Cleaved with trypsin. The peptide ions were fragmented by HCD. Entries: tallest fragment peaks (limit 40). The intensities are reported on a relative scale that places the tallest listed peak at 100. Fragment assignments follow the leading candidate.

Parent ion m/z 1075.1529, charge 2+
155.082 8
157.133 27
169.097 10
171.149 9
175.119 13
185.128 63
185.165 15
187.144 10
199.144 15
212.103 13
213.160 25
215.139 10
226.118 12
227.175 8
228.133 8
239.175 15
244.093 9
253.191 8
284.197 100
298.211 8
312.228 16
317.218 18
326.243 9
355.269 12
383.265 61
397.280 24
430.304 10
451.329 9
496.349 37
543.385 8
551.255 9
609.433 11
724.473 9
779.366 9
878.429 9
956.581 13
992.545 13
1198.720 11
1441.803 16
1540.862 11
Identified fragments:
157.13  a2
171.15  internal-VV-28
185.13  b2
185.17  internal-IV-28
199.14  internal-VV
213.16  internal-IV
227.18  internal-LL
228.13  internal-NL
244.09  internal-NE
284.20  b3
312.23  internal-IVV
317.22  y3
326.24  internal-VLL
355.27  a4
383.27  b4
397.28  internal-LLGL
430.30  y4
496.35  b5
543.39  y5
609.43  b6
956.58  y9
1198.72  y11
1441.80  y13
1540.86  y14
Best hit: AIVVLLVNEGK[Carbamidomethyl]GNLELLGLK - leaning
Observed mass: 2148.291 Da